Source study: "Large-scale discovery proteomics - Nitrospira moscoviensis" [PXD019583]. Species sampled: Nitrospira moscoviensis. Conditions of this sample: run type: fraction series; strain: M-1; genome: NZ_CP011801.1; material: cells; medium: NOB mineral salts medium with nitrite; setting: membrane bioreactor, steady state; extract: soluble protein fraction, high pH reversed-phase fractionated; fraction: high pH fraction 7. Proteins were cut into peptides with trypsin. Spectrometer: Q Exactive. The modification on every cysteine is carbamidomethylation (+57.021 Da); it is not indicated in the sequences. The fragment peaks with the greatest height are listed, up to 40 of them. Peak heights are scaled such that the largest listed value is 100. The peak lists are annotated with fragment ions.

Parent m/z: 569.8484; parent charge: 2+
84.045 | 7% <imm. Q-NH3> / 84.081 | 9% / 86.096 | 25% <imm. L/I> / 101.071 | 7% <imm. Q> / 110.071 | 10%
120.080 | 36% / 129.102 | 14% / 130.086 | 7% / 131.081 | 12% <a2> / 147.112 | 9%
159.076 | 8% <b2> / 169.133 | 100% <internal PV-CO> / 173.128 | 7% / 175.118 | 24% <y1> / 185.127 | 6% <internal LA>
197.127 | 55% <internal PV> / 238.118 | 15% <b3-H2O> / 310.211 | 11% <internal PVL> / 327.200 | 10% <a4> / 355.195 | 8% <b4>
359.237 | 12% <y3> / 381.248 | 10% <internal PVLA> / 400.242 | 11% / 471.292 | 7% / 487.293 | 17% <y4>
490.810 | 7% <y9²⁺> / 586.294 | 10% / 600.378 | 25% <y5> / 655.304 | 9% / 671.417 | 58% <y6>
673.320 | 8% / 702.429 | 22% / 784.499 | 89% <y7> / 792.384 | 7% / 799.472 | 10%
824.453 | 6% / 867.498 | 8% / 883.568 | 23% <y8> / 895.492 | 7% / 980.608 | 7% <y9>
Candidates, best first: {"ASPVLAIQALR": 0.99}
Elemental formula: C51H91N15O14
Bonds covered: 8 of 10
Protein match: Polymerase beta nucleotidyltransferase domain-containing protein (NITMOv2_2741, A0A0K2GDX1)
Residues: 80-90
Order taken from the database: A1-S2, A9-L10